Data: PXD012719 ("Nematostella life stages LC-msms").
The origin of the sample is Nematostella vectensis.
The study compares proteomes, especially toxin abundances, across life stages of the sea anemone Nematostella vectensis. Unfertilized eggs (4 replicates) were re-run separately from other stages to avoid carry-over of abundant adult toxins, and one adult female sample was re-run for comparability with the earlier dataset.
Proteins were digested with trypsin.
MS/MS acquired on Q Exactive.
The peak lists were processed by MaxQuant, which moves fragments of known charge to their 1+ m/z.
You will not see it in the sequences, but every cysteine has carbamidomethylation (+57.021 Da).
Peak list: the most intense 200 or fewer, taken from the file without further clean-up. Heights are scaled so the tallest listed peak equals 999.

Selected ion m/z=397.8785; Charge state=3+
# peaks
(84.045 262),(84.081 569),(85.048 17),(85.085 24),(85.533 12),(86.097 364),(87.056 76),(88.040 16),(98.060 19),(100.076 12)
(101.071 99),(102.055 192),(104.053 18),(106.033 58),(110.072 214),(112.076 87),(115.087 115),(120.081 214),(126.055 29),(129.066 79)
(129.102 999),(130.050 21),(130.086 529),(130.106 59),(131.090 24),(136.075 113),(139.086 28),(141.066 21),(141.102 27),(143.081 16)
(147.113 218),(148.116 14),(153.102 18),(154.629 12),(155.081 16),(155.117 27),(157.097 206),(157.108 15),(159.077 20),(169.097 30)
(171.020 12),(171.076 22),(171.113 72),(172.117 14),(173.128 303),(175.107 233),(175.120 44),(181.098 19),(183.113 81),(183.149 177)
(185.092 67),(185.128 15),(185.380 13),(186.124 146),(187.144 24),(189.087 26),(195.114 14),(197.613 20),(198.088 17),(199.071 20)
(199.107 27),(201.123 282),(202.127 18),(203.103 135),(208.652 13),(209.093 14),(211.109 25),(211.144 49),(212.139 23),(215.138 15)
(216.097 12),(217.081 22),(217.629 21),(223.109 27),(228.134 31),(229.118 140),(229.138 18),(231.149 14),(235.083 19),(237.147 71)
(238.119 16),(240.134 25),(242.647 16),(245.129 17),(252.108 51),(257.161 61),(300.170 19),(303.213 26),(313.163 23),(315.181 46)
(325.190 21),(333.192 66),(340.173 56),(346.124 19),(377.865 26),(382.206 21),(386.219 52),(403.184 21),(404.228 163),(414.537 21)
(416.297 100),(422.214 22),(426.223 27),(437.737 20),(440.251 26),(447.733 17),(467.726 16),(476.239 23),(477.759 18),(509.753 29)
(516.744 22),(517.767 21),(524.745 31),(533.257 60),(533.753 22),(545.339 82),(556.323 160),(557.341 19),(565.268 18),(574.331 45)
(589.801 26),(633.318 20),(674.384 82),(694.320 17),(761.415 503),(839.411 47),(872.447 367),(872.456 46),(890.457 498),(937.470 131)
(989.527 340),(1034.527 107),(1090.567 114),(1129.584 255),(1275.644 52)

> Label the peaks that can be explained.
147.113 y1
303.213 y2
416.297 y3
208.652 y3^2
545.339 y4
674.384 y5
761.415 y6
890.457 y7
989.527 y8
1090.567 y9
203.103 b2
129.102 y1-H2O
130.086 y1-NH3
872.447 y7-H2O
185.092 b2-H2O
175.107 a2
346.124 int. ESE
84.045 imm E-H2O
84.081 imm K-NH3
86.097 imm L/I
102.055 imm E
85.048 imm E-H2O isotope
85.085 imm K-NH3 isotope
130.106 y1-H2O isotope
131.090 y1-NH3 isotope
148.116 y1 isotope

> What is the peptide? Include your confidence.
{"TTVESEELRK": "firm, 99%"}

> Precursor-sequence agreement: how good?
Theoretical m/z = 397.8787, thus error = -0.5 ppm.

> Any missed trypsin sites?
Missed sites: 1, after R9.

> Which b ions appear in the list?
b2.